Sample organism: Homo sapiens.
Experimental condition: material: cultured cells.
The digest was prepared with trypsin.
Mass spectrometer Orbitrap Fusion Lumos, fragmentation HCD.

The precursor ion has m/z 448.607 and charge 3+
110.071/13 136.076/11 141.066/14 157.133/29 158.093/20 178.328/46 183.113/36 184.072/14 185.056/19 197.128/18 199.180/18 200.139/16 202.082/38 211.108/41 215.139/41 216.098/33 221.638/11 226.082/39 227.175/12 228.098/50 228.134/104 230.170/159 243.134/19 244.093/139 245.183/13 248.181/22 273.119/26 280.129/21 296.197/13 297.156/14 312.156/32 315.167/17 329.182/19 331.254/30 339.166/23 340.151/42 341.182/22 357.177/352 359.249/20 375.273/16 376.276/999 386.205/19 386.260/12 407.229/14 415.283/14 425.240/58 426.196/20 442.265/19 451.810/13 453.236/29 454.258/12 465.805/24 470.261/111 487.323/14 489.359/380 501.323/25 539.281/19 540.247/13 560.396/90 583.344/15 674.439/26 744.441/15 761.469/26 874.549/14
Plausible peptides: {"INEILSNALK(tmt)": 0.99}
Elemental formula: C57[13C]4H107N14[15N]O18 | Backbone bonds with an ion: 8 of 9 | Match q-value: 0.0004 | Protein: Heterogeneous nuclear ribonucleoprotein M (HNRNPM, P52272) | Protein positions: 372-381 | Species: Homo sapiens | Neutral mass: 1342.799 Da | Order not shown by the fragments: I1-N2
Ions assigned:
184.072	internal-SN-H2O
199.180	internal-IL-CO
200.139	a2
202.082	internal-SN
211.108	b2-NH3
215.139	internal-EI-CO
216.098	internal-NE-CO
226.082	internal-NE-H2O
227.175	internal-IL
228.134	b2
230.170	intact tag
243.134	internal-EI
244.093	internal-NE
245.183	y2++
273.119	internal-SNA
297.156	internal-LSN-H2O
315.167	internal-LSN
329.182	a3
339.166	b3-H2O
340.151	b3-NH3
357.177	b3
359.249	y1-NH3
376.276	y1
386.205	internal-LSNA
442.265	a4
453.236	b4-NH3
470.261	b4
489.359	y2
560.396	y3
583.344	b5
674.439	y4
744.441	y5-NH3
761.469	y5
874.549	y6